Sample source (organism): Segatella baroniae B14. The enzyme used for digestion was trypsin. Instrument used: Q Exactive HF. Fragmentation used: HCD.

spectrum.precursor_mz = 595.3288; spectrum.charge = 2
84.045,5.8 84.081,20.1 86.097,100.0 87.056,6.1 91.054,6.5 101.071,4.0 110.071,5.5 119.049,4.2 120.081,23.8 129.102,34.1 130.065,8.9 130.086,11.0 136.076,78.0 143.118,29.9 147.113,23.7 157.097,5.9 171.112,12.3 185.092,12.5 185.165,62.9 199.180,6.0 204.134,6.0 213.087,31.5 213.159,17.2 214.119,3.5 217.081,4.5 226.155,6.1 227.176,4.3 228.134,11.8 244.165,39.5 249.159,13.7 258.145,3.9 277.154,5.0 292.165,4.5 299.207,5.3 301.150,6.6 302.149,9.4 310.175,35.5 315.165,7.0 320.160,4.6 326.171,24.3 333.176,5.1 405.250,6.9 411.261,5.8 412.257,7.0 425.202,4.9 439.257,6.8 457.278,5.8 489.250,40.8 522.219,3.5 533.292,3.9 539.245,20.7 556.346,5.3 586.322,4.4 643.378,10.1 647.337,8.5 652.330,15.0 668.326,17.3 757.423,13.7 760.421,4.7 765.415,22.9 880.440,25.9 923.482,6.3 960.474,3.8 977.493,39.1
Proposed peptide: IVPDLINDYK, 99%
Calculated monoisotopic mass: 1188.6390 Da
Precursor mass error: +3.4 ppm
Matched intensity: 69%
Bond coverage: 8 of 9
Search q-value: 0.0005
Source protein: Beta-galactosidase (PBR_1723, D8DW02)
Annotated peaks:
84.045,5.8 [n/a] 84.081,20.1 [Imm-K-NH3] 86.097,100.0 [Imm-L/I] 87.056,6.1 [Imm-N] 91.054,6.5 [n/a] 101.071,4.0 [n/a] 110.071,5.5 [n/a] 119.049,4.2 [n/a] 120.081,23.8 [n/a] 129.102,34.1 [y1-H2O] 130.065,8.9 [n/a] 130.086,11.0 [y1-NH3] 136.076,78.0 [Imm-Y] 143.118,29.9 [n/a] 147.113,23.7 [y1] 157.097,5.9 [n/a] 171.112,12.3 [n/a] 185.092,12.5 [int. PD-CO] 185.165,62.9 [a2] 199.180,6.0 [int. LI-CO] 204.134,6.0 [n/a] 213.087,31.5 [int. PD] 213.159,17.2 [b2] 214.119,3.5 [n/a] 217.081,4.5 [n/a] 226.155,6.1 [n/a] 227.176,4.3 [int. LI] 228.134,11.8 [int. IN] 244.165,39.5 [n/a] 249.159,13.7 [n/a] 258.145,3.9 [n/a] 277.154,5.0 [n/a] 292.165,4.5 [y2-H2O] 299.207,5.3 [n/a] 301.150,6.6 [n/a] 302.149,9.4 [n/a] 310.175,35.5 [y2] 315.165,7.0 [n/a] 320.160,4.6 [n/a] 326.171,24.3 [int. PDL] 333.176,5.1 [n/a] 405.250,6.9 [n/a] 411.261,5.8 [n/a] 412.257,7.0 [n/a] 425.202,4.9 [y3] 439.257,6.8 [int. PDLI] 457.278,5.8 [n/a] 489.250,40.8 [y8++] 522.219,3.5 [y4-NH3] 533.292,3.9 [n/a] 539.245,20.7 [y4] 556.346,5.3 [n/a] 586.322,4.4 [prec-H2O++] 643.378,10.1 [n/a] 647.337,8.5 [n/a] 652.330,15.0 [y5] 668.326,17.3 [int. PDLIND] 757.423,13.7 [n/a] 760.421,4.7 [n/a] 765.415,22.9 [y6] 880.440,25.9 [y7] 923.482,6.3 [n/a] 960.474,3.8 [y8-NH3] 977.493,39.1 [y8]
Another precursor seems to contribute: YINNANGIYLNSIEGK (3+), giving y2 204.13, b2 277.15, y3 333.18, y5 533.29, y6 647.34, y7 760.42, y8 923.48